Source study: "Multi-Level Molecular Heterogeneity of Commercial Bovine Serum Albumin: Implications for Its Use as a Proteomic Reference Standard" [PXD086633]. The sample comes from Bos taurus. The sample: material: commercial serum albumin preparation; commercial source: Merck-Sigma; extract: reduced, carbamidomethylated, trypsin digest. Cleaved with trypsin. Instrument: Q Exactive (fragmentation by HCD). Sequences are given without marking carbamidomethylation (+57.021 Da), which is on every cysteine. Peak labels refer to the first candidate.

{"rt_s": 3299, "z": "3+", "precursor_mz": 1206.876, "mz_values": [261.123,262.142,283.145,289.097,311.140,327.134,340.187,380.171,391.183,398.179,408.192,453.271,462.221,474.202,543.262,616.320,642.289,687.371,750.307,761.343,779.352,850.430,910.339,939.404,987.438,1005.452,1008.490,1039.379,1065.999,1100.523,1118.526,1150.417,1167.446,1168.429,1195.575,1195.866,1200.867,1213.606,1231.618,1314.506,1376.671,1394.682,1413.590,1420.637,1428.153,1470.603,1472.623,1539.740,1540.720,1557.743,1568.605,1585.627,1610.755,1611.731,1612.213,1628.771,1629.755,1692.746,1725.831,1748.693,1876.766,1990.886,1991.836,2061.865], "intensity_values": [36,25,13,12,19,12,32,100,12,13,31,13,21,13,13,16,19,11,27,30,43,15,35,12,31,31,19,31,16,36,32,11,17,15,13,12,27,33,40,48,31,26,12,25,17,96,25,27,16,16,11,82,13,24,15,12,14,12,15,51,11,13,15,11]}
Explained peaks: int(PY) 261.123 | y2 262.142 | int(YF-28) 283.145 | int(CQ) 289.097 | int(YF) 311.140 | int(YY) 327.134 | int(PEL) 340.187 | b3-18 380.171 | y3 391.183 | b3 398.179 | int(PYF) 408.192 | int(PELL) 453.271 | y4 462.221 | int(YFY) 474.202 | b10(2+) 616.320 | int(PYFYA) 642.289 | y6 750.307 | b6-18 761.343 | b6 779.352 | y7 910.339 | b8-18 987.438 | b8 1005.452 | b16-18(2+) 1008.490 | y8 1039.379 | b17-18(2+) 1065.999 | b9-18 1100.523 | b9 1118.526 | y9-17 1150.417 | y9 1167.446 | p-18(3+) 1200.867 | b10-18 1213.606 | b10 1231.618 | y10 1314.506 | b11-18 1376.671 | b11 1394.682 | y11 1413.590 | y23(2+) 1420.637 | y12 1470.603 | b12-18 1539.740 | b12 1557.743 | y13-17 1568.605 | y13 1585.627 | b13-18 1610.755 | b13 1628.771 | y27(2+) 1692.746 | y14 1748.693 | y15 1876.766 | y17 2061.865
Putative peptide: HPYFYAPELLYYANKYN[Deamidated]GVFQECCQAEDK (confidence 99%)
PTMs: deamidation on N17 | Matched intensity: 84% | Protein: Albumin (ALB, P02769) | Location: 169-197 | Organism: Bos taurus | Measured neutral mass: 3617.606 Da | Residues whose order the peaks leave open: H1-P2, F4-A6, P7-E8, C24-Q25, D28-K29